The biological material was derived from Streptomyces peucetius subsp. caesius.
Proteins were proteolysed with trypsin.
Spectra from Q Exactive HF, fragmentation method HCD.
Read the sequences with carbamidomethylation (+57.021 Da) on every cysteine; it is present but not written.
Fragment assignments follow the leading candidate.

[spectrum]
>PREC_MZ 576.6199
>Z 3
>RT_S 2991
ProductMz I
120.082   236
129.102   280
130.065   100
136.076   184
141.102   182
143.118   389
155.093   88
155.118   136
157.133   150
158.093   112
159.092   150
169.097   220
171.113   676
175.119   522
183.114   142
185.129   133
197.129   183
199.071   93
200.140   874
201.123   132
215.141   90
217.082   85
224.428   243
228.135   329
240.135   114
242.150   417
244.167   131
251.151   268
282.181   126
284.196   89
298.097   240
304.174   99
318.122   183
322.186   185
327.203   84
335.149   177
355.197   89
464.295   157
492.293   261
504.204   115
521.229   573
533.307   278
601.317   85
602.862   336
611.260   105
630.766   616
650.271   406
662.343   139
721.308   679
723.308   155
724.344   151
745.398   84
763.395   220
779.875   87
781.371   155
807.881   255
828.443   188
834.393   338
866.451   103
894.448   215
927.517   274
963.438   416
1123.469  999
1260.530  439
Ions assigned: 175.119 is y1; 335.149 is y2; 521.229 is y3; 650.271 is y4; 721.308 is y5; 834.393 is y6; 963.438 is y7; 1123.469 is y8; 1260.530 is y9; 630.766 is y9++; 807.881 is y13++; 171.113 is b2; 284.196 is b3; 894.448 is b8; 158.093 is y1-NH3; 318.122 is y2-NH3; 504.204 is y3-NH3; 143.118 is a2; 866.451 is a8; 157.133 is internal-LA-CO; 185.129 is internal-LA; 242.150 is internal-GLA; 251.151 is internal-LH; 298.097 is internal-HC; 322.186 is internal-ALH; 159.092 is imm. W
Leading candidate: IGLALHCEIAEWCR (99%)
Monoisotopic mass: 1726.8283 Da | Error: +5.5 ppm | Share of listed intensity explained: 56% | Bonds covered: 12 of 13 | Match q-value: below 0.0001 | Source protein: Aspartyl/glutamyl-tRNA(Asn/Gln) amidotransferase subunit B (gatB, A0ABY6ICH0) | Position in protein: 75-88 | Measured neutral mass: 1726.838 Da